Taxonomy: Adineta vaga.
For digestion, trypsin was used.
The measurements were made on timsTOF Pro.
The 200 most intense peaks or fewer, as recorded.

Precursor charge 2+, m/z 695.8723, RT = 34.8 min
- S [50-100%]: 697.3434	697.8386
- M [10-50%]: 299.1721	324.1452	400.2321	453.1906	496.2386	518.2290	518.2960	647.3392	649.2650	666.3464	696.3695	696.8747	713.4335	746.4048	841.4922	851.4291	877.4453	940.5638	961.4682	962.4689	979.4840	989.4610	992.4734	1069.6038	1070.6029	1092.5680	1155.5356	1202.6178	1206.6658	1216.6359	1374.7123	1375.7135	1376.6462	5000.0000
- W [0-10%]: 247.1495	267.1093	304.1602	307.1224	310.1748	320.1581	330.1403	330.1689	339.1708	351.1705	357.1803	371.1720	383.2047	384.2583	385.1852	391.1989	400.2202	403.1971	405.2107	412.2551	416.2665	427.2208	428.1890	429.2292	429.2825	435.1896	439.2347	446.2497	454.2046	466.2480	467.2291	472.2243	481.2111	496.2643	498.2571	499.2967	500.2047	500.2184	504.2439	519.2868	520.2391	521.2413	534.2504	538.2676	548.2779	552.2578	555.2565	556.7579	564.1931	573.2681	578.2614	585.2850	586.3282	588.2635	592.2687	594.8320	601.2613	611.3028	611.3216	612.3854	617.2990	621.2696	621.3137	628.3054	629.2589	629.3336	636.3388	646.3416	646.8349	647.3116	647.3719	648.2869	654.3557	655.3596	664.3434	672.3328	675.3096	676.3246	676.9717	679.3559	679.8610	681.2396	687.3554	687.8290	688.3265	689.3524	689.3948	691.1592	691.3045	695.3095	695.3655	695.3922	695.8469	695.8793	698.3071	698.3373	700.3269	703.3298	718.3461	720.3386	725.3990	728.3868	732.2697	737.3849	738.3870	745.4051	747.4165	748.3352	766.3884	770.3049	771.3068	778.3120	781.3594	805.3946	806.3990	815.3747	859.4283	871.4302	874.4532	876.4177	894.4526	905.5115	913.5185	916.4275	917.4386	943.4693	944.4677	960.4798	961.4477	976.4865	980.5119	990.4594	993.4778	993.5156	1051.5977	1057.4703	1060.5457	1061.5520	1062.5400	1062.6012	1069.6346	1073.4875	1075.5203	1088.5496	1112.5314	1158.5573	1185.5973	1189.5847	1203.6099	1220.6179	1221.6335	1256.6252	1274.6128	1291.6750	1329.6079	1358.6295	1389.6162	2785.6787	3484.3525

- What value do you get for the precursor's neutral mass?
  Result 1389.730 Da; calc: (m/z − 1.00728) × 2.

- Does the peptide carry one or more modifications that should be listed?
  No, nothing to report.

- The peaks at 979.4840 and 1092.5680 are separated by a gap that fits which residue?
  The gap comes to 113.0840. The residue that fits is leucine or isoleucine (L/I), residue mass 113.0841.

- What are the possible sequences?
  #1 VAQIQNAGLGEYK [0.99]

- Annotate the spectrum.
  299.1721: b3, 310.1748: y2, 384.2583: a4, 412.2551: b4, 496.2386: y4, 538.2676: y10-NH3^2, 636.3388: b6-H2O, 646.3416: y12^2, 654.3557: b6, 655.3596: b6+i, 666.3464: y6, 687.3554: parent-NH3^2, 725.3990: b7, 737.3849: y7, 738.3870: y7+i, 851.4291: y8, 961.4682: y9-H2O, 962.4689: y9-H2O+i, 979.4840: y9, 1092.5680: y10, 1202.6178: y11-H2O, 1220.6179: y11, 1291.6750: y12

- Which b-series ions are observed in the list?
  b3, b4, b6 and b7.

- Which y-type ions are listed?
  y2, y4, y6, y7, y8, y9, y10, y11 and y12.